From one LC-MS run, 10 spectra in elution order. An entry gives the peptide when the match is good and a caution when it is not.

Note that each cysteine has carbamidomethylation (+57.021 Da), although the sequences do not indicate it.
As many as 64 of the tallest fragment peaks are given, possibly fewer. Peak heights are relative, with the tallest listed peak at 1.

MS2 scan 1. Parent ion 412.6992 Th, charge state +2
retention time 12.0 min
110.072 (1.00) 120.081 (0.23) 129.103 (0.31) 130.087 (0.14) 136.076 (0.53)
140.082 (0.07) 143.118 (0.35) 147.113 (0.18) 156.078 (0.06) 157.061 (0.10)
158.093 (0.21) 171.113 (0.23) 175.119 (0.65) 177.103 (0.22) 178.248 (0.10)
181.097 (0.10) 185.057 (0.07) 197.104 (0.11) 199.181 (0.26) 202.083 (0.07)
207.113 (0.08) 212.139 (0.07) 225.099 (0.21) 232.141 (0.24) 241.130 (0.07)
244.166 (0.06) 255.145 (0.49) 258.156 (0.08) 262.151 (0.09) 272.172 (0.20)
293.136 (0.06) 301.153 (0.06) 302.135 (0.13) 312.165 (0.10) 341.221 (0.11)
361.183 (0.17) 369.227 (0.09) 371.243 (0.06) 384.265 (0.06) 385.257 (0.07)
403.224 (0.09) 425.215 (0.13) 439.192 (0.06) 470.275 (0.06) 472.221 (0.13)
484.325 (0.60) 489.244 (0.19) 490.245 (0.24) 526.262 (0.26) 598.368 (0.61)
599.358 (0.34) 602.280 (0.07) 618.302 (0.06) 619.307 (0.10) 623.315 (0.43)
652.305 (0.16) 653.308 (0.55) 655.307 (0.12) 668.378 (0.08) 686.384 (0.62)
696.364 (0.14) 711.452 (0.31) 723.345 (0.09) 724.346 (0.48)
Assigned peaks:
y1: 175.119
y3: 425.215
y4: 526.262
y5: 623.315
y5++: 312.165
b2: 202.083
y1-NH3: 158.093
b2-NH3: 185.057
Y immonium: 136.076
ID: SNPTSYR (low, 50%)
Likely co-fragmented peptide: VAYQEGR (2+, m/z 411.71): b2 171.113, y2 232.141, y3 361.183, y4 489.244, y5 652.305, y6 723.345

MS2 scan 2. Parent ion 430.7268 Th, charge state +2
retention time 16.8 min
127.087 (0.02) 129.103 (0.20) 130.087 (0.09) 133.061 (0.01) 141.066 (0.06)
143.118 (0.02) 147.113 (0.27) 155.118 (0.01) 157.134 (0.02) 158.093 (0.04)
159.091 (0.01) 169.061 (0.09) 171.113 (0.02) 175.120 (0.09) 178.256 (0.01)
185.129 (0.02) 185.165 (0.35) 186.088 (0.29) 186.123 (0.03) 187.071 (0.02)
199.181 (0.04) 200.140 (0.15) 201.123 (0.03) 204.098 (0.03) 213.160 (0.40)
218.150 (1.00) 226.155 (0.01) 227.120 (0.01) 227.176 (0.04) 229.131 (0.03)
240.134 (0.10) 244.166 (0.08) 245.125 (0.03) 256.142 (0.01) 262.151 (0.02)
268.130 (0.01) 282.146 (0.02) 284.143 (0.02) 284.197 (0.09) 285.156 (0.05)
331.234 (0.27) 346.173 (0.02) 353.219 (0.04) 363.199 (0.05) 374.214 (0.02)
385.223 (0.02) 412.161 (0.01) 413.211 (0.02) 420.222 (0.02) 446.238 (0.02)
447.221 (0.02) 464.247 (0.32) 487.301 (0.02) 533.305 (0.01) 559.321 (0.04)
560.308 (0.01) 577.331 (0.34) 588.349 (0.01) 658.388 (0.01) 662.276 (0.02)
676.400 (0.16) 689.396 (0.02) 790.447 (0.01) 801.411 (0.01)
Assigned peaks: -
ID: no reliable match
Some peaks fit a peptide that may have been co-isolated: ANVLTTSR (2+, m/z 431.24): y1 175.120, b2 186.088, y2 262.151, b3 285.156, y3 363.199, y4 464.247, y5 577.331, y6 676.400, y7 790.447

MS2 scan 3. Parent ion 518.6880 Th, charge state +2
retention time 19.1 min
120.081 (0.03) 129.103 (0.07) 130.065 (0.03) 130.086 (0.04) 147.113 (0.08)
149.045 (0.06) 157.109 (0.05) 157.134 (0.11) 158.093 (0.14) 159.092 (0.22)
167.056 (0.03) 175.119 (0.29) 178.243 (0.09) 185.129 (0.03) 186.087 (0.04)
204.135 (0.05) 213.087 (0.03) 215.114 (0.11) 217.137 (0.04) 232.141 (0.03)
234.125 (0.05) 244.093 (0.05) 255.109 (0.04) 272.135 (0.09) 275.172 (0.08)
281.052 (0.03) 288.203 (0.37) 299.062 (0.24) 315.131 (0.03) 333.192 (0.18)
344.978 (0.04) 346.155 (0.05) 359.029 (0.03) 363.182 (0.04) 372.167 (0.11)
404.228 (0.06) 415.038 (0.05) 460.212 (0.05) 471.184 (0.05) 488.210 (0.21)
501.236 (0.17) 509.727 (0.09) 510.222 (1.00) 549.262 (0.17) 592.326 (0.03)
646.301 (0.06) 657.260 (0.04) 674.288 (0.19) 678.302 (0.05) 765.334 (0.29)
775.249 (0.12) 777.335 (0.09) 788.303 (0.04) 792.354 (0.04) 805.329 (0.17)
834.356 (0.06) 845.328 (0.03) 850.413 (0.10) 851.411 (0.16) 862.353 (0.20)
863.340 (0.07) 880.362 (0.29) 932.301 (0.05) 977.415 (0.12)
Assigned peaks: -
ID: unidentified
Some peaks fit a peptide that may have been co-isolated: RDSEWMGR (2+, m/z 518.74): y1 175.119, y2 232.141, b2 272.135, y3 363.182, b4 488.210, y4 549.262, b5 674.288, y5 678.302, y6 765.334, b6 805.329, b7 862.353, y7 880.362

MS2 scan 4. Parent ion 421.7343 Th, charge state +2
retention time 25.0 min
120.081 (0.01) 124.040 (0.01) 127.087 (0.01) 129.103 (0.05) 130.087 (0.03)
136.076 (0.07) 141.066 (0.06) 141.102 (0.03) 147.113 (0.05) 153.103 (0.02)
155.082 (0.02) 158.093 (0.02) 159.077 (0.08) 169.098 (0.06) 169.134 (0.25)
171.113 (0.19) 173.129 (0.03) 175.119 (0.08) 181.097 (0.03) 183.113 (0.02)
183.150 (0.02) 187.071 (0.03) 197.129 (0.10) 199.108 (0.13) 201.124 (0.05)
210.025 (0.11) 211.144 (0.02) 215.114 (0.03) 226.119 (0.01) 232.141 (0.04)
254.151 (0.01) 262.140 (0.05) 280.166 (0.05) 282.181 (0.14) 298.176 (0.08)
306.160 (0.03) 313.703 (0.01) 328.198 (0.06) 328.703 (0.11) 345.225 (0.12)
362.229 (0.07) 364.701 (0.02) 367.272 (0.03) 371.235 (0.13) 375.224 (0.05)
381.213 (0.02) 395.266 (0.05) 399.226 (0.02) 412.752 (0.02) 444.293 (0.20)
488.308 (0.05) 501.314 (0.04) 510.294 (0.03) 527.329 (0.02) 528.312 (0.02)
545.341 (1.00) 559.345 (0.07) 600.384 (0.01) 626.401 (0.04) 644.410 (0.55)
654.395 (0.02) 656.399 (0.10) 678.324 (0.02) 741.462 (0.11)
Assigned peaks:
y1: 147.113
y2: 262.140
y3: 375.224
y4: 488.308
y5: 559.345
y6: 656.399
y6++: 328.703
b2: 187.071
y1-H2O: 129.103
y1-NH3: 130.087
a2: 159.077
ID: GEPAILDK (fairly high, 90%)
Molecular formula: C37H63N9O13; Theoretical neutral mass: 841.4545 Da; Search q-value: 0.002; Order taken from the database: G1-E2
Likely co-fragmented peptide: TPVTVIGR (2+, m/z 421.76): y1 175.119, b2 199.108, y2 232.141, b3 298.176, y3 345.225, b4 399.226, y4 444.293, y5 545.341, y6 644.410, y7 741.462

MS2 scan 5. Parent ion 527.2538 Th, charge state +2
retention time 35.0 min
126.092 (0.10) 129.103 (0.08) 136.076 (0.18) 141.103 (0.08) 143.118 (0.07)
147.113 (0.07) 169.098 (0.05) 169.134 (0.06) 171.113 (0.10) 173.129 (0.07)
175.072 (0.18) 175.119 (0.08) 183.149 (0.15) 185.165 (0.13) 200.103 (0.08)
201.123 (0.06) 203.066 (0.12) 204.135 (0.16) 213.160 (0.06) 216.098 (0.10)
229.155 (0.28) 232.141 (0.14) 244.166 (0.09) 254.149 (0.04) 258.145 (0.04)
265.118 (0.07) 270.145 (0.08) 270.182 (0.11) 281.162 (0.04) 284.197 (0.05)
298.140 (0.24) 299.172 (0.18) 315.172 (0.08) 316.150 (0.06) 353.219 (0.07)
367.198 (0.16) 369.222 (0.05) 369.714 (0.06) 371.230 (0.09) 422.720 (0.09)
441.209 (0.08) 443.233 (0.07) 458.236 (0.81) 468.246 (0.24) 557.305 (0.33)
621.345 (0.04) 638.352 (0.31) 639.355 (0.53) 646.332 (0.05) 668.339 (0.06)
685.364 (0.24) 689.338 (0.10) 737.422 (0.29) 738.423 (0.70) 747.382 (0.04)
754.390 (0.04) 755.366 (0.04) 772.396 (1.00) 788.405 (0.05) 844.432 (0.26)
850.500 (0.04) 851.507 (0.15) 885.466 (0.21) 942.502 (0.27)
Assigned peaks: -
ID: no confident match

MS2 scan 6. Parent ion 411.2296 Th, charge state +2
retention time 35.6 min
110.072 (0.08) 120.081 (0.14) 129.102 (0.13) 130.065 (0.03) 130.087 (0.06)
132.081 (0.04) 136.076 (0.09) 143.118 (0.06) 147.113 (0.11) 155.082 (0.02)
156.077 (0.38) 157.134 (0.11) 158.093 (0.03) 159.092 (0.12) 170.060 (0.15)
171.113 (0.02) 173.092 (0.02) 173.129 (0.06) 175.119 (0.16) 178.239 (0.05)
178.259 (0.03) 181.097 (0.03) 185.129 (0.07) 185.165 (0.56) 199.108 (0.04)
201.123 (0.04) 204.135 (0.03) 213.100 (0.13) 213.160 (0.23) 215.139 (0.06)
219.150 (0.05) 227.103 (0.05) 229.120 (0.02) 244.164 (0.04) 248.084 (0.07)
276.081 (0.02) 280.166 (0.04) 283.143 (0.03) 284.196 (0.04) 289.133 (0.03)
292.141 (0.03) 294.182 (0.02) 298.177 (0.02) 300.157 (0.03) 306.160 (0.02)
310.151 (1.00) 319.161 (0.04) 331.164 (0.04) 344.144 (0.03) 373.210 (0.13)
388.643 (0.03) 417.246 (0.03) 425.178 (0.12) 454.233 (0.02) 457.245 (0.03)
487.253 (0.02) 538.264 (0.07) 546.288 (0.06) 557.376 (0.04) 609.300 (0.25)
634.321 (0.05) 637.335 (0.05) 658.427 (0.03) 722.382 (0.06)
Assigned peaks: -
ID: none found

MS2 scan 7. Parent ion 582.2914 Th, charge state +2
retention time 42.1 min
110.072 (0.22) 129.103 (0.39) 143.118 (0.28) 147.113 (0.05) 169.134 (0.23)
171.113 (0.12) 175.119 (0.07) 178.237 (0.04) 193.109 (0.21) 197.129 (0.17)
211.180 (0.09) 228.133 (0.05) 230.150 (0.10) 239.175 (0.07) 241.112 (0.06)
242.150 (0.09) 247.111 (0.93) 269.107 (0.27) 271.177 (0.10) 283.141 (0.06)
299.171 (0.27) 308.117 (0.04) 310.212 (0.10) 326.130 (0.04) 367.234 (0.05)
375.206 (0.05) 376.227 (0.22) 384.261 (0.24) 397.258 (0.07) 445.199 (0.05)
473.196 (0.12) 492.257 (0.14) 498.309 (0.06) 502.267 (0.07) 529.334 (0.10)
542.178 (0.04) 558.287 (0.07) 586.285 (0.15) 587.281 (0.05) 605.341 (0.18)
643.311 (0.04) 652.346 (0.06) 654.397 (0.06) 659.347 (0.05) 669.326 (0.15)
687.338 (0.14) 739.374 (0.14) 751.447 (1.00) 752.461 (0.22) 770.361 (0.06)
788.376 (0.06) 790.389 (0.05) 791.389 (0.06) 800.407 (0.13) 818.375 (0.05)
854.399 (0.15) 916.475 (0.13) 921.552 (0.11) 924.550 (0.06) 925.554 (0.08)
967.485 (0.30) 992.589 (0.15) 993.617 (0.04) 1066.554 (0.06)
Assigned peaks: -
ID: no confident match

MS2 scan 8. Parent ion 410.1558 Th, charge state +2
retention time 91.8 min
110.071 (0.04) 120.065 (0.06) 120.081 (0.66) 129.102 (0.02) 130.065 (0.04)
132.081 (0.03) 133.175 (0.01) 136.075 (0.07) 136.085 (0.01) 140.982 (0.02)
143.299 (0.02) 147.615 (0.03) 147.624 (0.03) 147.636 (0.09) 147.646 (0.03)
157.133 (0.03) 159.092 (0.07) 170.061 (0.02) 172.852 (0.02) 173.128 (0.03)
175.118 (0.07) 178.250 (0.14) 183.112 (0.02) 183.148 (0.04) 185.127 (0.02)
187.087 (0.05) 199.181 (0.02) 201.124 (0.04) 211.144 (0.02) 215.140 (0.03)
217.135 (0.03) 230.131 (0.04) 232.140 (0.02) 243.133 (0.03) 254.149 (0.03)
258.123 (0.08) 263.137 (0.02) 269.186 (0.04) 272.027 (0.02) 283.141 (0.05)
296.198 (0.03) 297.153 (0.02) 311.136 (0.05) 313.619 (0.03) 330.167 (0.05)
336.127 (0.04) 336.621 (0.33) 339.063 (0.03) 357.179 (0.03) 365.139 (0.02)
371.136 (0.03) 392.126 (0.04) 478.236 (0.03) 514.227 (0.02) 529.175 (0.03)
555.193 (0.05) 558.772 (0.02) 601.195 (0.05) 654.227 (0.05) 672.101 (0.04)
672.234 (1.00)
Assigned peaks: -
ID: unknown

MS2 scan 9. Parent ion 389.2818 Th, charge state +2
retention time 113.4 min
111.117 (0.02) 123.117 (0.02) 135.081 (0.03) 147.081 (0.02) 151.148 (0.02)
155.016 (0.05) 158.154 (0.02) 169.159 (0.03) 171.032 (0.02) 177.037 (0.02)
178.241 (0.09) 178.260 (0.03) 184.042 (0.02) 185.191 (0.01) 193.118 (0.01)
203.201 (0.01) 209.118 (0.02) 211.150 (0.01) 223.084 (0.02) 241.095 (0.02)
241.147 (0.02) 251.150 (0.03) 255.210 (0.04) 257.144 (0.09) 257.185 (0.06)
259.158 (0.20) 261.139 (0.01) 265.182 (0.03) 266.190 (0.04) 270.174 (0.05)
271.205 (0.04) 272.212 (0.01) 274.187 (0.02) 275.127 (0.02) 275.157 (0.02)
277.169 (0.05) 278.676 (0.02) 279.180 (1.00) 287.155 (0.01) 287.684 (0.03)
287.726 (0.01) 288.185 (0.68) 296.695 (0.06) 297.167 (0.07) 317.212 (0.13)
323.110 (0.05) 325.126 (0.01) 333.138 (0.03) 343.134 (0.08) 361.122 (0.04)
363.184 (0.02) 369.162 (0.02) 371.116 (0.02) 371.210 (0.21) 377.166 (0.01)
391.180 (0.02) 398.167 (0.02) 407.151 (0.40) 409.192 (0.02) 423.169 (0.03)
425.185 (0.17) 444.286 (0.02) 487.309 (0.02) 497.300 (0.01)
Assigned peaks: -
ID: no reliable match

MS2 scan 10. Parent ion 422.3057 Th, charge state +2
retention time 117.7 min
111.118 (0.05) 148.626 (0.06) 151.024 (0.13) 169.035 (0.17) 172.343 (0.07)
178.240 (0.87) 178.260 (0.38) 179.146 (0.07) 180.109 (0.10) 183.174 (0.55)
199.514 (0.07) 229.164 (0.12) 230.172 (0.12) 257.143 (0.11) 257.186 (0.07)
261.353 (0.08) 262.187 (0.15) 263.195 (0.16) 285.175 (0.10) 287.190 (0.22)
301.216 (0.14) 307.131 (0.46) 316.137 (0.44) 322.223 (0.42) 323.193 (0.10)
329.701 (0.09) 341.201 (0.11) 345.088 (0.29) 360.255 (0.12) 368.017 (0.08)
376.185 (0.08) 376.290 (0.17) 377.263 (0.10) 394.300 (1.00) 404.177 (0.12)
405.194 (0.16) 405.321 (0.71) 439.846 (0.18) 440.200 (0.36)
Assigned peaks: -
ID: no confident match

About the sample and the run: This sample is of Moorella thermoacetica ATCC 39073 origin. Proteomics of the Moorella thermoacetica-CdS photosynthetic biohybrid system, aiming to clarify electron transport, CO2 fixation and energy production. The sample: strain: ATCC 39073. Proteins were digested with trypsin. Fragmentation: HCD; instrument: Orbitrap Fusion Lumos.